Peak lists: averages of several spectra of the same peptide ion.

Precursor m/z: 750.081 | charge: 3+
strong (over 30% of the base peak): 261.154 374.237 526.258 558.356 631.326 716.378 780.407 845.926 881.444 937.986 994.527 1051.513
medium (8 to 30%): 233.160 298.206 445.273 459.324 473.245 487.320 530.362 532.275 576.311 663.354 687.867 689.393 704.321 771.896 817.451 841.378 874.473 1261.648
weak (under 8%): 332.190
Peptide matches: {"FILLAMQGLPLPIHGDGSNVR": "confident, 99%"}
Modifications: none | Formula: C102H166N28O27S | Calculated monoisotopic mass: 2247.2198 Da | Matched intensity: 95%
Peak annotations:
a2 233.16
b2 261.15
int(LLA) 298.21
b3 374.24
a4 459.32
b4 487.32
y10 2+ 526.26
a5 530.36
y5 532.28
b5 558.36
y12 2+ 631.33
y19 3+ 663.35
y13 2+ 687.87
b6 689.39
y7 704.32
y14 2+ 716.38
y15-NH3 2+ 771.90
y15 2+ 780.41
b7 817.45
y8 841.38
y16 2+ 845.93
b8 874.47
y17 2+ 881.44
y18 2+ 937.99
y19 2+ 994.53
y10 1051.51
y12 1261.65

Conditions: Species: Zea mays. The data were collected using CID fragmentation.